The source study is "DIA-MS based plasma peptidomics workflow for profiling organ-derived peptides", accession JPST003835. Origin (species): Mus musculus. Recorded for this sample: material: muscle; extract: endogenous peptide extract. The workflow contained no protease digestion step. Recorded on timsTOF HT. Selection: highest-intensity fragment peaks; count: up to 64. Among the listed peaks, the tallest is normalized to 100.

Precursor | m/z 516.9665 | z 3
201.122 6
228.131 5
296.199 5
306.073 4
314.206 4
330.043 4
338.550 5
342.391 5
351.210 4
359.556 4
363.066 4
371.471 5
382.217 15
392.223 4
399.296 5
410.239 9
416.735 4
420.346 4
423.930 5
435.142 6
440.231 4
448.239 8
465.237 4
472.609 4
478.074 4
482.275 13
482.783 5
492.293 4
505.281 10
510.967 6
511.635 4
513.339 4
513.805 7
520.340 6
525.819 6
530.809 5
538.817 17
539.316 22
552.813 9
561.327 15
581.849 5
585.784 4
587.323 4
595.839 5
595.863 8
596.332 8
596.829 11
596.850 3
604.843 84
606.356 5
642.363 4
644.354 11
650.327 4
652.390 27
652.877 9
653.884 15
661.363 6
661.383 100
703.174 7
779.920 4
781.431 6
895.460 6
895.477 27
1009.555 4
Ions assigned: 652.39 [y5] | 781.43 [y6] | 895.48 [y7] | 448.24 [y7 2+] | 561.33 [y9 2+] | 604.84 [y10 2+] | 661.38 [y11 2+] | 228.13 [b3] | 595.84 [b11 2+] | 382.22 [y6-H2O 2+] | 552.81 [y9-NH3 2+] | 596.33 [y10-NH3 2+] | 652.88 [y11-NH3 2+] | 410.24 [b5-H2O] | 587.32 [b11-NH3 2+] | 510.97 [prec-H2O 3+] | 201.12 [int(LS)] | 296.20 [int(ILS-H2O)] | 314.21 [int(ILS)] | 520.34 [int(HRIL)] | 596.83 [y10-NH3 2+ 13C]
ID: GGILSLINEHRILN
Estimated confidence: 0.99
Chemical formula: C68H117N21O20
Calculated mass: 1547.8784 Da
Precursor mass error: -0.5 ppm
Matched intensity: 59%
Bonds covered: 7 of 13
Order not shown by the fragments: G1-I3, H10-R11, I12-N14